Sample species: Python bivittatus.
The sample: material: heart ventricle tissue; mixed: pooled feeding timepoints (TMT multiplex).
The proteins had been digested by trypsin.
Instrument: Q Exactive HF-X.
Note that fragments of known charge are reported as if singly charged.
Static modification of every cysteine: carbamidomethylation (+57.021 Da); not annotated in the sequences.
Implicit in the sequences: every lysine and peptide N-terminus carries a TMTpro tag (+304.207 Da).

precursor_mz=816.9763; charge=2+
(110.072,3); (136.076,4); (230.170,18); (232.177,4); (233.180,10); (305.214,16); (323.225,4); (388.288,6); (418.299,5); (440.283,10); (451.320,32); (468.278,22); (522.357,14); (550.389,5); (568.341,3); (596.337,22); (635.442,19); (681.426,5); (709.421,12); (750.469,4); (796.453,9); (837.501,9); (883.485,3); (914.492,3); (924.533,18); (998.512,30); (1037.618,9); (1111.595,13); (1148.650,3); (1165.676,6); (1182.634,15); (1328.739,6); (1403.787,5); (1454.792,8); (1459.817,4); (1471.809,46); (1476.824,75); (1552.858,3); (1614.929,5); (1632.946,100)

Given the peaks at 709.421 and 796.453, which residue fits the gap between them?
The residue mass of serine (S) is 87.032, which matches the gap of 87.032.

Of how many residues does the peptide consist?
9 amino acid residues.

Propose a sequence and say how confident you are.
YQLSSDLAK (very strong)

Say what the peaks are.
1632.946 p | 451.320 y1 | 998.512 b6 | 468.278 b1 | 596.337 b2 | 635.442 y3 | 924.533 y6 | 305.214 whole tag | 1182.634 b8 | 522.357 y2 | 1111.595 b7 | 709.421 b3 | 440.283 a1 | 1037.618 y7 | 837.501 y5 | 796.453 b4 | 1165.676 y8 | 681.426 a3 | 750.469 y4 | 136.076 Imm-Y | 1148.650 y8-NH3 | 568.341 a2 | 883.485 b5

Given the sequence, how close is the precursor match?
We calculate m/z 816.9763, so the error is 0.0 ppm.

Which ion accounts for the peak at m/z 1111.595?
mz=1111.595; ion=b7; description=the first 7 residues (YQLSSDL), charge 1+

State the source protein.
Vacuolar protein sorting-associated protein 45 (VPS45, A0A9F2NIU7), residues 151 to 159.